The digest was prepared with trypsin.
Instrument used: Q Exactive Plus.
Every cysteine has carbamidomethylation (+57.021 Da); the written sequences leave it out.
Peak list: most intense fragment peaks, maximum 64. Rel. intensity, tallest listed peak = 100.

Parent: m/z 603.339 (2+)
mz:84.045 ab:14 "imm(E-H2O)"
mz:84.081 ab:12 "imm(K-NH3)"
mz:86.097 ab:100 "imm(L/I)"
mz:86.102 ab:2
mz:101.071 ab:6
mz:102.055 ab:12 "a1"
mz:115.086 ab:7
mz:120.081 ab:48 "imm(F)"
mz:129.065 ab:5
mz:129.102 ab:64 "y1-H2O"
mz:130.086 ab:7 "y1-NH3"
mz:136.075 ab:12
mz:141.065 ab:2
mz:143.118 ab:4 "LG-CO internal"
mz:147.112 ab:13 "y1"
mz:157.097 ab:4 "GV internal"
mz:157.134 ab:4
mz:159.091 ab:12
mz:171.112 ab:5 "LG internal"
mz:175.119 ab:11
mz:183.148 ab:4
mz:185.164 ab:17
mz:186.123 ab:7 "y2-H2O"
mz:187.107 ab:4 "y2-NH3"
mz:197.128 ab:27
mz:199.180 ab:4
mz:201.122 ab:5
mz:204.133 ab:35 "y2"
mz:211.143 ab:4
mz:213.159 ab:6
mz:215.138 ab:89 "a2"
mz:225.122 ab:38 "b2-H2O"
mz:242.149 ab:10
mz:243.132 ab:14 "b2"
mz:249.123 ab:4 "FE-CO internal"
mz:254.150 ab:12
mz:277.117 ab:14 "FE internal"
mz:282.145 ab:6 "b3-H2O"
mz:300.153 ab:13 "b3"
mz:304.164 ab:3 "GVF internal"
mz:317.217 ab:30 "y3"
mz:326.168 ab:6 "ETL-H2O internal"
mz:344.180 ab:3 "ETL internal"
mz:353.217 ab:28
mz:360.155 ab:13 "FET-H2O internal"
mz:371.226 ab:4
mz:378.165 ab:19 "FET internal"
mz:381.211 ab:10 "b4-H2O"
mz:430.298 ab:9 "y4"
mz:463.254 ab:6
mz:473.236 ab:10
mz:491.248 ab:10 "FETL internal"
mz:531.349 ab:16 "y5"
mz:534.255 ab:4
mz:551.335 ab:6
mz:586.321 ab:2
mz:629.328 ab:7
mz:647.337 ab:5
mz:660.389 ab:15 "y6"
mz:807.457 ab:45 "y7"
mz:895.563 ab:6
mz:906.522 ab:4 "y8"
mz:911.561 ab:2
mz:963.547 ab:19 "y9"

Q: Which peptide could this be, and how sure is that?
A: ELGVFETLIGK
Match confidence: probable, 90%

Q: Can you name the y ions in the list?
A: y1, y2, y3, y4, y5, y6, y7, y8 and y9.

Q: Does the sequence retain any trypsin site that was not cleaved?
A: It has none.